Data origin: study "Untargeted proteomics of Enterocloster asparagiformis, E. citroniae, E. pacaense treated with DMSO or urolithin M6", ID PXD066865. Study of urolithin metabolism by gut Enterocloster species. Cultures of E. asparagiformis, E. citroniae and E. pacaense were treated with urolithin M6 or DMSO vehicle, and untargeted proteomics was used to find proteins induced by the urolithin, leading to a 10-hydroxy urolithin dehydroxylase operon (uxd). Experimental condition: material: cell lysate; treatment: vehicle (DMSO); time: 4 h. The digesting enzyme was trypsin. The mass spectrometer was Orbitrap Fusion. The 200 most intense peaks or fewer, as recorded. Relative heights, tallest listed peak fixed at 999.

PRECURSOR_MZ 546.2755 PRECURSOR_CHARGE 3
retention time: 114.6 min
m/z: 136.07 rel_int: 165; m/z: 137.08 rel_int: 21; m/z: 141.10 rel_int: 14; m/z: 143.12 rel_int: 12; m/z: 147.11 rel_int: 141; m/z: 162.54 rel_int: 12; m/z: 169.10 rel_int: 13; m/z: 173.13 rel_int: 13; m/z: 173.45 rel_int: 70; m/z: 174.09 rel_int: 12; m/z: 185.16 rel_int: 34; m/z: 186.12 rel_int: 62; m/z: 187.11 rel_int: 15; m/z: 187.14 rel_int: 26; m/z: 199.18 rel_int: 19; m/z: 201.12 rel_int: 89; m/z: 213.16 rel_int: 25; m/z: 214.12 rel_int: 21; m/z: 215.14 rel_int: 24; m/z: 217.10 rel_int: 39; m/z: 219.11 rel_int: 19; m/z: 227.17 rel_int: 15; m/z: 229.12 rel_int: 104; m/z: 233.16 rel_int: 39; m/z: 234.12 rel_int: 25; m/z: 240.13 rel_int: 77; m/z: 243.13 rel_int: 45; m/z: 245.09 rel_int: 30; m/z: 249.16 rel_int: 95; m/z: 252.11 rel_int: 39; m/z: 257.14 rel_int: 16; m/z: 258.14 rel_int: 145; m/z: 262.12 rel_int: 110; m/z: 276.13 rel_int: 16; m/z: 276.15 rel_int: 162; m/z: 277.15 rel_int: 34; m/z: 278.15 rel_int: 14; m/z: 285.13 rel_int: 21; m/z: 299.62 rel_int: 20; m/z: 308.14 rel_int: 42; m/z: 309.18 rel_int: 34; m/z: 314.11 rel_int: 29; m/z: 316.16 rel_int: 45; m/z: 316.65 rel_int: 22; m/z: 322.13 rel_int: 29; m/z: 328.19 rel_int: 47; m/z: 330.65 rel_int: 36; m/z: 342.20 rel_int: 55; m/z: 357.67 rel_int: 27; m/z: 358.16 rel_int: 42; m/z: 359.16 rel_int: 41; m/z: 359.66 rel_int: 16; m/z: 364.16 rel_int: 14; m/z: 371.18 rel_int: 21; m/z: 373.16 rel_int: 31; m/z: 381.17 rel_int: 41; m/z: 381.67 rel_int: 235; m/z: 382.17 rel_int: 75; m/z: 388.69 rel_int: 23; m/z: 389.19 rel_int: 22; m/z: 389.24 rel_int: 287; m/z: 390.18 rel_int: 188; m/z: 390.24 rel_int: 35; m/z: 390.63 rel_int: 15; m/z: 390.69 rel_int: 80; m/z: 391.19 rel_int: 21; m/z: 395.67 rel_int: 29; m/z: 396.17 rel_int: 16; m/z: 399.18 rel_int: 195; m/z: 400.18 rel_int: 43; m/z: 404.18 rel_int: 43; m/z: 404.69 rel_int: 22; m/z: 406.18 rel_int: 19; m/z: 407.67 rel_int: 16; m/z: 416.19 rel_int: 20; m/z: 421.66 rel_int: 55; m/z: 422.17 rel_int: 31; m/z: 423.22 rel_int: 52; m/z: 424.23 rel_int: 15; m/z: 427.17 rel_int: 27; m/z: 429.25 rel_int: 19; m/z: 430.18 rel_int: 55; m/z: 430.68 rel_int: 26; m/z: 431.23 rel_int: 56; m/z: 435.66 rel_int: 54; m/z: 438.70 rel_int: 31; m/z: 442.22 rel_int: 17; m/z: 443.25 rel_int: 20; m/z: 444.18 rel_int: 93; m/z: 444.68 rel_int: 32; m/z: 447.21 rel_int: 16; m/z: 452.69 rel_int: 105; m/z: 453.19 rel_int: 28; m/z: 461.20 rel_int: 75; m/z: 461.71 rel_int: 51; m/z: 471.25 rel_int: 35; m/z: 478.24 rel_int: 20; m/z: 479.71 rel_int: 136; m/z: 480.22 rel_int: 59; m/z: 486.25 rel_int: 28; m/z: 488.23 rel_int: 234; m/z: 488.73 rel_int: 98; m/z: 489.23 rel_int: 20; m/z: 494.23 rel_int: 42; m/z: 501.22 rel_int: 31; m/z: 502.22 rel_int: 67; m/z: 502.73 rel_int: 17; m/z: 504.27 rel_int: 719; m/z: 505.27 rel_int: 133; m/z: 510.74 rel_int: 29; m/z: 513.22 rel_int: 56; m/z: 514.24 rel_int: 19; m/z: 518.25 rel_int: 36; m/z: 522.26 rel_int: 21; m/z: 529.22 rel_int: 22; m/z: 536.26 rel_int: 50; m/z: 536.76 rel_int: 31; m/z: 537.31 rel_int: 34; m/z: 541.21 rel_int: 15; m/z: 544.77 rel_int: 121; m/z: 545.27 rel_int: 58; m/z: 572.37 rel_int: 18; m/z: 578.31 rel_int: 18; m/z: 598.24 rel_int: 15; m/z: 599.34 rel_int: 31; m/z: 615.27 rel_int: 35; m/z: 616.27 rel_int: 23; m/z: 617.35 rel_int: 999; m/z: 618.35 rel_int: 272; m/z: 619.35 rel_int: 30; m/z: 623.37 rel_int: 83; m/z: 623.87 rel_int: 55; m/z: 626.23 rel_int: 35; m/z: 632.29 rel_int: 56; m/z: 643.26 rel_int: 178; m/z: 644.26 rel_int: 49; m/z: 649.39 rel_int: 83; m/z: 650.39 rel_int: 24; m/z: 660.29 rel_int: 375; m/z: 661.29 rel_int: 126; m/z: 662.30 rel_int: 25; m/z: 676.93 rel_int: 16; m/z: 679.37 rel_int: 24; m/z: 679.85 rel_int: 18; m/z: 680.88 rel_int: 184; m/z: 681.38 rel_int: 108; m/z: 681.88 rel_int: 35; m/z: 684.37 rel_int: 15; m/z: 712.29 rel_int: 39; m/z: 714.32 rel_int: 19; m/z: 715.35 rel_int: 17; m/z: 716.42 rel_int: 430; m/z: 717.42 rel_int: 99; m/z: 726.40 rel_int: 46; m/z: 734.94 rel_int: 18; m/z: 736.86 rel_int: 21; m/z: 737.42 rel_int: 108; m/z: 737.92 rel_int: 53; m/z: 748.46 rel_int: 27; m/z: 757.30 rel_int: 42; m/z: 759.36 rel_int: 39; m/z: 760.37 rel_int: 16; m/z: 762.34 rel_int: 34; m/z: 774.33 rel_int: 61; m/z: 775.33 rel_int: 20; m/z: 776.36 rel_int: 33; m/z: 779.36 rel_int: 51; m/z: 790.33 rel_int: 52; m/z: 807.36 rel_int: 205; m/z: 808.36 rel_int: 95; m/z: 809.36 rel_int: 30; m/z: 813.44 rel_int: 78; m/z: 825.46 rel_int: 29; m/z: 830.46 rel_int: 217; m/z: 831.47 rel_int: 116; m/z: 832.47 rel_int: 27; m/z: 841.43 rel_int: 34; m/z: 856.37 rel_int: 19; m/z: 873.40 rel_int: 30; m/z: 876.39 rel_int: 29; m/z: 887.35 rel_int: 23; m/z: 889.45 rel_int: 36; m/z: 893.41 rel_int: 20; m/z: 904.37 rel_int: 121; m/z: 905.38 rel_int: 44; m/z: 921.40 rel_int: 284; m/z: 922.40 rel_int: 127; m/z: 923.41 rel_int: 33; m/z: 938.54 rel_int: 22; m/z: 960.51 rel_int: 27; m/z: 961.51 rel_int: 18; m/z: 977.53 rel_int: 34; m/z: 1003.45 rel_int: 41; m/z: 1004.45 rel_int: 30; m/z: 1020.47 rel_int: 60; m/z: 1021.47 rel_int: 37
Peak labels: 147.11 is y1 | 276.15 is y2 | 389.24 is y3 | 504.27 is y4 | 617.35 is y5 | 309.18 is y5++ | 716.42 is y6 | 830.46 is y7 | 977.53 is y8 | 262.12 is b2 | 399.18 is b3 | 660.29 is b5 | 330.65 is b5++ | 807.36 is b6 | 404.18 is b6++ | 921.40 is b7 | 461.20 is b7++ | 1020.47 is b8 | 510.74 is b8++ | 258.14 is y2-H2O | 486.25 is y4-H2O | 599.34 is y5-H2O | 813.44 is y7-NH3 | 960.51 is y8-NH3 | 679.85 is y11-NH3++ | 245.09 is b2-NH3 | 381.17 is b3-H2O | 529.22 is b4-NH3 | 643.26 is b5-NH3 | 322.13 is b5-NH3++ | 790.33 is b6-NH3 | 395.67 is b6-NH3++ | 904.37 is b7-NH3 | 452.69 is b7-NH3++ | 1003.45 is b8-NH3 | 502.22 is b8-NH3++ | 234.12 is a2 | 371.18 is a3 | 632.29 is a5 | 779.36 is a6 | 185.16 is VL-CO internal | 186.12 is NV-CO internal | 201.12 is LD-CO internal | 213.16 is VL internal | 214.12 is NV internal | 215.14 is LE-CO internal | 229.12 is LD internal | 243.13 is LE internal | 252.11 is NH internal | 257.14 is HF-CO internal | 285.13 is HF internal | 328.19 is VLD internal | 342.20 is LDL internal | 358.16 is DLE internal | 471.25 is LDLE internal | 513.22 is NHFN internal | 277.15 is y2 13C | 390.24 is y3 13C | 396.17 is b6-NH3++ 13C | 400.18 is b3 13C | 404.69 is b6++ 13C | 453.19 is b7-NH3++ 13C | 461.71 is b7++ 13C | 502.73 is b8-NH3++ 13C | 505.27 is y4 13C | 618.35 is y5 13C | 619.35 is y5 13C2 | 644.26 is b5-NH3 13C | 661.29 is b5 13C | 662.30 is b5 13C2 | 717.42 is y6 13C | 808.36 is b6 13C | 809.36 is b6 13C2 | 831.47 is y7 13C | 832.47 is y7 13C2 | 905.38 is b7-NH3 13C | 922.40 is b7 13C | 923.41 is b7 13C2 | 961.51 is y8-NH3 13C | 1004.45 is b8-NH3 13C | 1021.47 is b8 13C
Peptide call: FNHFNFNVLDLEK [0.99]
Elemental formula: C77H109N19O21; Matched intensity: 61%; Bonds covered: 10 of 12; Measured neutral mass: 1635.805 Da; Order not fixed by the main ion series: F1-N2, F4-N5